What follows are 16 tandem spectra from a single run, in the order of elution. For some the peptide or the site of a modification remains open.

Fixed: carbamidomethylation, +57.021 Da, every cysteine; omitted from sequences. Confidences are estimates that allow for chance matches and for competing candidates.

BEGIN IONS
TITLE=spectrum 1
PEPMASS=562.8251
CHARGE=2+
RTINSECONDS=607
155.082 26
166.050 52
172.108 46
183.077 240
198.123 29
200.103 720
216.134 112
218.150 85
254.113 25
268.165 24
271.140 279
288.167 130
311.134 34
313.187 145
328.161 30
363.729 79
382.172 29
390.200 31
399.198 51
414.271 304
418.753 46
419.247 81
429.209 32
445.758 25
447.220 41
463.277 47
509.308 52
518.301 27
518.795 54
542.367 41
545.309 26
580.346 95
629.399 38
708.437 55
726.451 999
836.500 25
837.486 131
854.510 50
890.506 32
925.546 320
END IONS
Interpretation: AQAQP(+15.99)AKPVAK
Confidence: 0.55
Identified fragments: 218.150 y2; 414.271 y4; 542.367 y5; 726.451 y7; 363.729 y7 2+; 854.510 y8; 925.546 y9; 463.277 y9 2+; 200.103 b2; 271.140 b3; 399.198 b4; 837.486 y8-NH3; 419.247 y8-NH3 2+; 518.795 y10-NH3 2+; 183.077 b2-NH3; 254.113 b3-NH3; 382.172 b4-NH3; 172.108 a2; 268.165 internal PVA; 313.187 internal P(+15.99)AK; 328.161 internal QAQ; 509.308 internal P(+15.99)AKPV; 580.346 internal P(+15.99)AKPVA

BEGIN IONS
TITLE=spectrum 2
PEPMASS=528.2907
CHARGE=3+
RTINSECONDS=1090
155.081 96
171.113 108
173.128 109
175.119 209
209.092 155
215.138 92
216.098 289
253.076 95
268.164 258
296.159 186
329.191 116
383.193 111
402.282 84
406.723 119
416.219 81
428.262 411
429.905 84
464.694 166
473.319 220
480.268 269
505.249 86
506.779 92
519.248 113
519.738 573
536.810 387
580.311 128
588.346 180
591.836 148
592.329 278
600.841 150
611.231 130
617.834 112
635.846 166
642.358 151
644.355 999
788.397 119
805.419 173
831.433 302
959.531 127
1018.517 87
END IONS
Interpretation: unknown

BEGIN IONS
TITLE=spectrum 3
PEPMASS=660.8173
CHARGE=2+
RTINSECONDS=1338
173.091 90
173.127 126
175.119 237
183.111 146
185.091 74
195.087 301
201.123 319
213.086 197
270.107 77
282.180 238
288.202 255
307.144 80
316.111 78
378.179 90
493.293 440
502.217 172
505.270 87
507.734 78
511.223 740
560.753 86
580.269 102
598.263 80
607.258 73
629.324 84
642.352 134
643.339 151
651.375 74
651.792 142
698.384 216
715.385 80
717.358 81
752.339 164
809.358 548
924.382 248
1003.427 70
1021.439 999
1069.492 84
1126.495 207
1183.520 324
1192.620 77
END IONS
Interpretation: LSVPDGPGGYACK
Confidence: 0.99
Explained intensity: 57%
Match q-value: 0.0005
Identified fragments: 307.144 y2; 378.179 y3; 598.263 y5; 752.339 y7; 809.358 y8; 924.382 y9; 1021.439 y10; 511.223 y10 2+; 560.753 y11 2+; 201.123 b2; 1003.427 y10-H2O; 502.217 y10-H2O 2+; 183.111 b2-H2O; 282.180 b3-H2O; 173.127 a2; 185.091 internal PD-CO; 213.086 internal PD; 270.107 internal PDG

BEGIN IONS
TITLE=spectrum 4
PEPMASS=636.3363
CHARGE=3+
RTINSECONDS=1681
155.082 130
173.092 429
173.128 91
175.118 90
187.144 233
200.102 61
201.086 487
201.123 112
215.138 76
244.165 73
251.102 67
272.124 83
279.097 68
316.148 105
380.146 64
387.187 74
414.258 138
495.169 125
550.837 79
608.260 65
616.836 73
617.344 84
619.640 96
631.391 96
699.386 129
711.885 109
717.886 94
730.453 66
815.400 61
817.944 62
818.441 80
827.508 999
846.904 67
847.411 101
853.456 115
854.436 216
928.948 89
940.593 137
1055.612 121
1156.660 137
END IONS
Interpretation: AEASLDYTDIPVSQIRK picked at isotope +1
Confidence: 0.99
Explained intensity: 67%
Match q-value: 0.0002
Identified fragments: 631.391 y5; 730.453 y6; 827.508 y7; 414.258 y7 2+; 940.593 y8; 1055.612 y9; 1156.660 y10; 717.886 y12 2+; 817.944 y14 2+; 853.456 y15 2+; 201.086 b2; 272.124 b3; 173.092 a2; 173.128 internal SL-CO; 201.123 internal SL; 251.102 internal DY-CO; 279.097 internal DY; 316.148 internal SLD; 380.146 internal DYT; 387.187 internal ASLD; 495.169 internal DYTD; 818.441 y14 2+ 13C

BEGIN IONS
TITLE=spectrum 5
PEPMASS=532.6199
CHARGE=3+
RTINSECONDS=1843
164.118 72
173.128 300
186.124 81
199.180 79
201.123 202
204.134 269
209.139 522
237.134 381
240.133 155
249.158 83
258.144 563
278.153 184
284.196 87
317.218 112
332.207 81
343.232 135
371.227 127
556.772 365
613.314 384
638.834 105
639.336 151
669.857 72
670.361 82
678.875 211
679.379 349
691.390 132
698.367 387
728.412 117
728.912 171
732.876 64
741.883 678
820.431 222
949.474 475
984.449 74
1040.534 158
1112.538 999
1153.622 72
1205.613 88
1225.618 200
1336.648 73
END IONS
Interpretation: unassigned

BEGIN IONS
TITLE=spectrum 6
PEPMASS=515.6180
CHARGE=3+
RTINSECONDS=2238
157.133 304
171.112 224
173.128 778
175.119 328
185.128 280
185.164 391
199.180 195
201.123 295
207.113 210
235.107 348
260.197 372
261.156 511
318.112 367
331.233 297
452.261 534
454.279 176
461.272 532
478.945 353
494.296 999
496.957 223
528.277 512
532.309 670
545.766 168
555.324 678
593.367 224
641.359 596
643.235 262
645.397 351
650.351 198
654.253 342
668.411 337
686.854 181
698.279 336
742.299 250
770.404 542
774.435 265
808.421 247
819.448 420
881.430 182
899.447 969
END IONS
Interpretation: ERELLEELASLNK picked at isotope +1
Confidence: 0.99
Explained intensity: 33%
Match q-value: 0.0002
Identified fragments: 261.156 y2; 461.272 y4; 532.309 y5; 645.397 y6; 774.435 y7; 528.277 b4; 641.359 b5; 770.404 b6; 899.447 b7; 881.430 b7-H2O

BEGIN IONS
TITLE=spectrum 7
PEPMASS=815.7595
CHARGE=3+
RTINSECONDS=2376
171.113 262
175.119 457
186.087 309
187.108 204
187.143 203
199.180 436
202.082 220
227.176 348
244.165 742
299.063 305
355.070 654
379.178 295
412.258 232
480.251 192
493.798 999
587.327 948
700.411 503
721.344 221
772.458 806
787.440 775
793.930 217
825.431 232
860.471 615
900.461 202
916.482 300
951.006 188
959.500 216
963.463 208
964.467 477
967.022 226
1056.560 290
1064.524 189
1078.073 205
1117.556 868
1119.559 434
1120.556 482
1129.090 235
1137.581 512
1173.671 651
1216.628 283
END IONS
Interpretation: GIGGSTANSIKELVSNESLGANIGR picked at isotope +1
Confidence: 0.85
Explained intensity: 36%
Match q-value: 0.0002
Identified fragments: 175.119 y1; 587.327 y6; 700.411 y7; 787.440 y8; 916.482 y9; 1117.556 y11; 1216.628 y12; 793.930 y15 2+; 951.006 y18 2+; 1137.581 y23 2+; 171.113 b2; 1129.090 y23-NH3 2+; 202.082 internal GGS

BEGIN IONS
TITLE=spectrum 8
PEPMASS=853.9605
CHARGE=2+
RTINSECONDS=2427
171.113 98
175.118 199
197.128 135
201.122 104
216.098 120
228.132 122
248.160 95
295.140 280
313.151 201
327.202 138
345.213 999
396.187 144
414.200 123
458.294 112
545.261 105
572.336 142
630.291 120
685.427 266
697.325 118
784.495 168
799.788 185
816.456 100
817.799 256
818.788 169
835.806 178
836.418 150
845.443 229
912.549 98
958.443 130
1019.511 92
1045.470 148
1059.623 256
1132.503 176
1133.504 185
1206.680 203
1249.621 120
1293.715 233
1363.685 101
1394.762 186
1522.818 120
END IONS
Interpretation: PSQTSFFQVLNIPTK
Confidence: 0.99
Explained intensity: 63%
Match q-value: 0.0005
Identified fragments: 248.160 y2; 345.213 y3; 458.294 y4; 572.336 y5; 685.427 y6; 784.495 y7; 912.549 y8; 1059.623 y9; 1206.680 y10; 1293.715 y11; 1394.762 y12; 1522.818 y13; 313.151 b3; 414.200 b4; 1249.621 b11; 327.202 y3-H2O; 295.140 b3-H2O; 396.187 b4-H2O; 630.291 b6-H2O; 845.443 parent-NH3 2+; 216.098 internal SQ; 228.132 internal QV

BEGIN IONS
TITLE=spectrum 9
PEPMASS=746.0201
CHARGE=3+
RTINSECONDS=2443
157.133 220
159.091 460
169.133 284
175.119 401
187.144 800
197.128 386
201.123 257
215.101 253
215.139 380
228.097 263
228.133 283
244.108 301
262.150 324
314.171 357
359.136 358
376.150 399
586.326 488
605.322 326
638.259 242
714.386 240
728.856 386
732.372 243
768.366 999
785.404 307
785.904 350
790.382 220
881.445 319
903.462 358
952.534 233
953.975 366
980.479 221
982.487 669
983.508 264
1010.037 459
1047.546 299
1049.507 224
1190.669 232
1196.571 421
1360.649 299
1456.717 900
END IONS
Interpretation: SGYDGWIPYDVTIYGYHTK picked at isotope +1
Confidence: 0.90
Explained intensity: 38%
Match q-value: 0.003
Identified fragments: 768.366 y6; 881.445 y7; 982.487 y8; 1196.571 y10; 1456.717 y12; 728.856 y12 2+; 785.404 y13 2+; 359.136 internal DGW; 376.150 internal PYD; 159.091 imm(W); 785.904 y13 2+ 13C

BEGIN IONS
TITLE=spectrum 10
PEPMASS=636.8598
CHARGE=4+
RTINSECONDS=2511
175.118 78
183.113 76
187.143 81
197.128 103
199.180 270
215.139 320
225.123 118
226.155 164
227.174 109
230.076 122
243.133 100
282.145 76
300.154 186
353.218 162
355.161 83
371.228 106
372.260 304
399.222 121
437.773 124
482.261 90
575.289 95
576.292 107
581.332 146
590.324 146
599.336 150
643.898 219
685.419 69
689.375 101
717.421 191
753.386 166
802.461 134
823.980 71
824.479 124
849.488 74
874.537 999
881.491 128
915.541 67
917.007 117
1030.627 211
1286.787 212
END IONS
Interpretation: LLGDVTIAN(+0.98)GGVM(+15.99)PNIHNLLLPKK
Confidence: 0.90
Explained intensity: 46%
Identified fragments: 372.260 y3; 1286.787 y11; 643.898 y11 2+; 717.421 y12 2+; 823.980 y15 2+; 881.491 y16 2+; 917.007 y17 2+; 227.174 b2; 399.222 b4; 599.336 b6; 685.419 y12-CH4SO 2+; 849.488 y16-CH4SO 2+; 581.332 b6-H2O; 199.180 a2; 371.228 a4; 230.076 internal N(+0.98)GG; 300.154 internal IAN(+0.98); 576.292 internal PNIHN; 689.375 internal PNIHNL; 824.479 y15 2+ 13C

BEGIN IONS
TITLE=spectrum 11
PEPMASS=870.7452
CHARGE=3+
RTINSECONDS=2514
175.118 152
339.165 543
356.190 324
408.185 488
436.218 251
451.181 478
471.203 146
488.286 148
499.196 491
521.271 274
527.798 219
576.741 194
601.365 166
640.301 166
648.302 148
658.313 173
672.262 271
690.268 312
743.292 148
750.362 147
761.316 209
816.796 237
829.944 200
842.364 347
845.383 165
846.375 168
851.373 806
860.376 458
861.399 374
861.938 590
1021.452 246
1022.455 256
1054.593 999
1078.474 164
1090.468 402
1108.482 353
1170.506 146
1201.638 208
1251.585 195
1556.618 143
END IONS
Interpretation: TCTNHLDATSCFFPENLINNIK picked at isotope +1
Confidence: 0.55
Identified fragments: 488.286 y4; 601.365 y5; 1054.593 y9; 527.798 y9 2+; 1201.638 y10; 499.196 b9-NH3 2+

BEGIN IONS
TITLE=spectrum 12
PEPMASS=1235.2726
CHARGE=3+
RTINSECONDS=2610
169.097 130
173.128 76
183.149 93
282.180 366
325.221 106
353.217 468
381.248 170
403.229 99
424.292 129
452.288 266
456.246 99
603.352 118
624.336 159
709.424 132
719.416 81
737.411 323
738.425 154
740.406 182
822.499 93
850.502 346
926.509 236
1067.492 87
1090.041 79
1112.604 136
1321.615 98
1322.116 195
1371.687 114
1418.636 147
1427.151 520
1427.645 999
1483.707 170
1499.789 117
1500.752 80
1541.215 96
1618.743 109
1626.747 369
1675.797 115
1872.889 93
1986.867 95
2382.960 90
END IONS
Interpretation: APIAVGDIIPDGTVSYFDEQDQMQSVSVHSLAQGK picked at isotope +1
Confidence: 0.80
Other candidates: APIAVGDIIPDGTVSYFDEQDQ(+0.98)MQSVSVHSLAQGK, 0.05
Identified fragments (top candidate): 403.229 y4; 603.352 y6; 740.406 y7; 926.509 y9; 1112.604 y11; 1371.687 y13; 1499.789 y14; 1067.492 y19 2+; 1427.151 y26 2+; 1483.707 y27 2+; 1675.797 y31 2+; 169.097 b2; 282.180 b3; 353.217 b4; 452.288 b5; 624.336 b7; 737.411 b8; 850.502 b9; 1418.636 y26-NH3 2+; 719.416 b8-H2O; 325.221 a4; 424.292 a5; 709.424 a8; 381.248 internal PIAV; 1427.645 y26 2+ 13C

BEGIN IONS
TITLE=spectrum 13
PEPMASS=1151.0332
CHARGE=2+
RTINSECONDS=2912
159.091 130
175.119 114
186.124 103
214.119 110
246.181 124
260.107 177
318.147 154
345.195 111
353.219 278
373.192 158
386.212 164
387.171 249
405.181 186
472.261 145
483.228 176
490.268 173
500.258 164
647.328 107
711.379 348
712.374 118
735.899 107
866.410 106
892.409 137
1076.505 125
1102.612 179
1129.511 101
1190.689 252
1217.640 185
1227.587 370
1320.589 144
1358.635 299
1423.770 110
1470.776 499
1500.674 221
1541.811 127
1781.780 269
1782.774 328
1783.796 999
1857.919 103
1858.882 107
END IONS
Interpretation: GLM(+15.99)SLPADGSESTAFIEDW(+31.99)VK
Confidence: 0.35
Identified fragments: 246.181 y2; 1227.587 y10; 1500.674 y13; 1783.796 y16; 892.409 y16 2+; 318.147 b3; 405.181 b4; 387.171 b4-H2O; 500.258 b5-H2O; 159.091 imm(W)

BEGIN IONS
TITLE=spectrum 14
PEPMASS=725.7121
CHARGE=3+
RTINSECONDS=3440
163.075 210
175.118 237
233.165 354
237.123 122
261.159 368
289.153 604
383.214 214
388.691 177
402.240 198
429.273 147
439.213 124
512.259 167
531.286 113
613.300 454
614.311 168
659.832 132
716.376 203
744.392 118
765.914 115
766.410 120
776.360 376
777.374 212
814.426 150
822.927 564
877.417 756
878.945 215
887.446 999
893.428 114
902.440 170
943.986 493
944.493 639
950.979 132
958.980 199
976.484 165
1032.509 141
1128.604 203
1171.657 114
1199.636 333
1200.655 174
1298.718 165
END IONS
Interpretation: (+27.99)-IFLENVIRDAVTYTEHAR
Confidence: 0.85
Explained intensity: 79%
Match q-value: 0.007
Identified fragments: 175.118 y1; 383.214 y3; 512.259 y4; 613.300 y5; 776.360 y6; 388.691 y6 2+; 877.417 y7; 439.213 y7 2+; 976.484 y8; 659.832 y11 2+; 716.376 y12 2+; 765.914 y13 2+; 822.927 y14 2+; 887.446 y15 2+; 943.986 y16 2+; 289.153 b2; 402.240 b3; 531.286 b4; 744.392 b6; 1128.604 b9; 1199.636 b10; 1298.718 b11; 814.426 y14-NH3 2+; 878.945 y15-NH3 2+; 261.159 a2; 766.410 y13 2+ 13C; 944.493 y16 2+ 13C

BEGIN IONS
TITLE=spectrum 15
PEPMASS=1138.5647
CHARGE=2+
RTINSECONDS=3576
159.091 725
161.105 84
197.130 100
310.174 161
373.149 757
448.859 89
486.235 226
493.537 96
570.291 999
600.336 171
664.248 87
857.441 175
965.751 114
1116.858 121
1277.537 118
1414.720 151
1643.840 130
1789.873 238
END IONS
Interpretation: DAWIFDIDDTLLSTVPYYK picked at isotope +1
Confidence: 0.90
Explained intensity: 76%
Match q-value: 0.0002
Identified fragments: 310.174 y2; 570.291 y4; 857.441 y7; 1414.720 y12; 1789.873 y15; 373.149 b3; 486.235 b4; 159.091 imm(W)

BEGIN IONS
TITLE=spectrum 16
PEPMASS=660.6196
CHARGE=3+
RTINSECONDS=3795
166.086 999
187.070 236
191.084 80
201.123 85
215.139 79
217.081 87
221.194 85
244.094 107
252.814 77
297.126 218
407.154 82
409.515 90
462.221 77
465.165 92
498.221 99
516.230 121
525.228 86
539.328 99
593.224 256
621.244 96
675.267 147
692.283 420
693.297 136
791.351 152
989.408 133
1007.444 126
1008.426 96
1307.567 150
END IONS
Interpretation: ADYDQVVSEIGEMASSMF picked at isotope +1
Confidence: 0.90
Explained intensity: 68%
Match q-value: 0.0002
Identified fragments: 166.086 y1; 297.126 y2; 187.070 b2; 465.165 b4; 593.224 b5; 692.283 b6; 791.351 b7; 1007.444 b9; 675.267 b6-NH3; 989.408 b9-H2O; 217.081 internal SE; 244.094 internal DQ; 407.154 internal YDQ

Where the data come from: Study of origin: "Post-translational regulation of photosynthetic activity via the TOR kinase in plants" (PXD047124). The analysed material came from Nicotiana benthamiana. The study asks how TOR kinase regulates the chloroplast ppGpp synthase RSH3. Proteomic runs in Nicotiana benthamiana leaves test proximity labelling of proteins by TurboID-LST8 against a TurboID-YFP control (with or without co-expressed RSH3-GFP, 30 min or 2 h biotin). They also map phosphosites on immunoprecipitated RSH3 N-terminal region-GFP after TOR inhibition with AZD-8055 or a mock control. The sample: material: leaf. Enzyme used for proteolysis: trypsin. Precursors were fragmented using HCD; instrument: Q Exactive.